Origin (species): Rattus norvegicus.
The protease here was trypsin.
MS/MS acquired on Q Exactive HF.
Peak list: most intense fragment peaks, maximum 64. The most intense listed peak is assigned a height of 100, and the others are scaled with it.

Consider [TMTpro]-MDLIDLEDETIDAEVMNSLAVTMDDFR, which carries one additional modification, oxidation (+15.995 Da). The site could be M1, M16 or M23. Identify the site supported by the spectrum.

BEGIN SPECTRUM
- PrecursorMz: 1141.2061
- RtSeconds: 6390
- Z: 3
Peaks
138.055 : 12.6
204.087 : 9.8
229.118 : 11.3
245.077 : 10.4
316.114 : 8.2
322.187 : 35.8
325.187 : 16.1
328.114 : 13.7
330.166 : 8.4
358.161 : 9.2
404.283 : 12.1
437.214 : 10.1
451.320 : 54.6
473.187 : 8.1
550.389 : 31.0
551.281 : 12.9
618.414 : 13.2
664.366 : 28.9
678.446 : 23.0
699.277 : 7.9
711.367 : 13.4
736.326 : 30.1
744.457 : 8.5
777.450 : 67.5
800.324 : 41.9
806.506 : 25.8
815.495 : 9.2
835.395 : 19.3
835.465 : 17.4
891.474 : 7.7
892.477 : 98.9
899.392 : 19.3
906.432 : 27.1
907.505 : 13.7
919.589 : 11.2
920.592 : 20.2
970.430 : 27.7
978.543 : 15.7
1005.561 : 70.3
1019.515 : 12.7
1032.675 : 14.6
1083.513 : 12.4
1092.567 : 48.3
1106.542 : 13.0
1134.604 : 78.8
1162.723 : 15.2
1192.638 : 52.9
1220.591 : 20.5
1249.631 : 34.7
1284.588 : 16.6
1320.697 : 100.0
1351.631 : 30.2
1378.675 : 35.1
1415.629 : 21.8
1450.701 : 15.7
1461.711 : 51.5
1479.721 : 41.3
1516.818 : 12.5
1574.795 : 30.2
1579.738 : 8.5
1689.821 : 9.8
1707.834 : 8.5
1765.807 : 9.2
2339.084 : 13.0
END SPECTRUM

Judged by y6 at 800.324, y7 at 899.392 and y8 at 970.430, the fit is to M23 and not to M16. There is a fit between b5 at 892.477, b6 at 1005.561 and b7 at 1134.604 and M23, and none between b5 at 892.477, b6 at 1005.561 and b7 at 1134.604 and M1. Site: M23. Peptide: [TMTpro]-MDLIDLEDETIDAEVMNSLAVTM[Oxidation]DDFR.

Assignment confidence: 0.99
Ion assignments:
internal DL	229.12
internal ED	245.08
internal DAE	316.11
y2	322.19
internal TID	330.17
internal DLE	358.16
y3	437.21
internal DLED	473.19
b2	551.28
b3	664.37
y5	699.28
y6-CH4SO	736.33
b4	777.45
y6	800.32
y7-CH4SO	835.40
b5	892.48
y7	899.39
y8-CH4SO	906.43
y8	970.43
b6	1005.56
y9-CH4SO	1019.52
y9	1083.51
y10-CH4SO	1106.54
b7	1134.60
y11-CH4SO	1220.59
b8	1249.63
y11	1284.59
y12-CH4SO	1351.63
b9	1378.68
y12	1415.63
y13-CH4SO	1450.70
b10-H2O	1461.71
b10	1479.72
b11-H2O	1574.80
y14-CH4SO	1579.74
b12-H2O	1689.82
b12	1707.83
y16-CH4SO	1765.81
b18	2339.08